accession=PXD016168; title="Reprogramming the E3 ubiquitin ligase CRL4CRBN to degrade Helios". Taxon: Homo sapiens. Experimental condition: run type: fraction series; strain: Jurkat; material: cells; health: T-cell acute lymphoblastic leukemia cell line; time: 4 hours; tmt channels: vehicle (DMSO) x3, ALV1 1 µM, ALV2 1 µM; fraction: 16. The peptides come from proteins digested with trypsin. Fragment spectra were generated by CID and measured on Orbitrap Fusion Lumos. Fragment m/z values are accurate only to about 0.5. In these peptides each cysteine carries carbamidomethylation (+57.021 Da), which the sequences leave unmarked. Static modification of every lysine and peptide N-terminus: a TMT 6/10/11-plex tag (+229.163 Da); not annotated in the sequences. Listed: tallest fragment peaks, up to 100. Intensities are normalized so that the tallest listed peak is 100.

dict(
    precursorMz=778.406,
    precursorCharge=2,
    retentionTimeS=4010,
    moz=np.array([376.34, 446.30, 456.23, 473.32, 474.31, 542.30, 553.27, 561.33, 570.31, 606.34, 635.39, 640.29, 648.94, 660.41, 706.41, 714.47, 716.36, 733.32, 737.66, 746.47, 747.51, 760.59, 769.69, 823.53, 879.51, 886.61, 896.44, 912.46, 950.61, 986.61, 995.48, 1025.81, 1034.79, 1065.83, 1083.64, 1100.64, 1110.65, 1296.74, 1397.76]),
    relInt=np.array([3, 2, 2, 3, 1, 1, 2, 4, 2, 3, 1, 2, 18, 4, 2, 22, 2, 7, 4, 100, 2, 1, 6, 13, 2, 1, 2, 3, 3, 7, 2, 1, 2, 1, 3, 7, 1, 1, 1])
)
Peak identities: 769.69 -> p-H2O++ | 606.34 -> b3+ | 473.32 -> b2-H2O+ | 950.61 -> y6+ | 376.34 -> y1+
Putative peptide: NM[Oxidation]DIAM[Oxidation]GWK (60%)
Precursor neutral mass: 1554.797 Da